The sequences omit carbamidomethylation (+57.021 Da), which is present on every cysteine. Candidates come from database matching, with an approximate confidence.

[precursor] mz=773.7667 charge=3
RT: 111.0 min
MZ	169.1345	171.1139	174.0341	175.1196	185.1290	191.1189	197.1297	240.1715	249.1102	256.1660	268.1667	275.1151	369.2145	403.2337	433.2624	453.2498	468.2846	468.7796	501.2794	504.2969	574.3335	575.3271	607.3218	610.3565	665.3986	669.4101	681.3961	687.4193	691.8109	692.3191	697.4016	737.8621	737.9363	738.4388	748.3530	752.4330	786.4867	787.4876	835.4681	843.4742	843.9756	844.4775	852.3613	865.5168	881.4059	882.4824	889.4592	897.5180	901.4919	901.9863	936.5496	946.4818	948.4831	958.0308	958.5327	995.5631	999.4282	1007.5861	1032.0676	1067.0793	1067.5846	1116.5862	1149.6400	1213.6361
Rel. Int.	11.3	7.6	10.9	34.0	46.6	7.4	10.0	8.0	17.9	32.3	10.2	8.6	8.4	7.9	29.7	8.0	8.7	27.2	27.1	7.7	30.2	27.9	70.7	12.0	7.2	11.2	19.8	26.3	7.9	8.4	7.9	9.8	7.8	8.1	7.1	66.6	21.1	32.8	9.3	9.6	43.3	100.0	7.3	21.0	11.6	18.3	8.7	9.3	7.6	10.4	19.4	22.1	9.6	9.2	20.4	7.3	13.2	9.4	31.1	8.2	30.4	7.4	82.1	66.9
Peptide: SPLAVAAAALAAVPGIGQLM[+15.9949]PASAR
Assignment confidence: 0.98
Modifications: oxidation on M20
Calculated monoisotopic mass: 2318.2780 Da
Precursor mass error: +0.1 ppm
Bond coverage: 14 of 24
From protein: Uncharacterized protein (CHLRE_06g292100v5, A0A2K3DQC4)
Residues: 455-479
Species: Chlamydomonas reinhardtii
Observed mass: 2318.278 Da
Stretches of unproven order: S1-A4, G15-I16, Q18-M20, P21-A24
Ion assignments:
175.1196 → y1
268.1667 → int(AVP)
369.2145 → b4
453.2498 → int(PGIGQ)
468.2846 → b5
501.2794 → y5
575.3271 → y12-CH4SO(2+)
607.3218 → y12(2+)
610.3565 → b7
681.3961 → b8
697.4016 → y7-CH4SO
752.4330 → b9
865.5168 → b10
882.4824 → y19-NH3(2+)
889.4592 → y8
936.5496 → b11
946.4818 → y9
995.5631 → y10-CH4SO
1007.5861 → b12
1116.5862 → y11
1149.6400 → y12-CH4SO
1213.6361 → y12
Probable co-eluting peptide: ALAFIDPDRLSMTVVLTALNR, 3+, precursor 772.76. Ions: b2 185.1290, b3 256.1660, b4 403.2337, y5 574.3335, y6 687.4193, y7 786.4867

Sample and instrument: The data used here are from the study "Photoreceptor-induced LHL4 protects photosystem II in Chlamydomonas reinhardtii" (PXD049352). Source species: Chlamydomonas reinhardtii. Protein digestion was performed with trypsin. Source instrument: Orbitrap Exploris 480.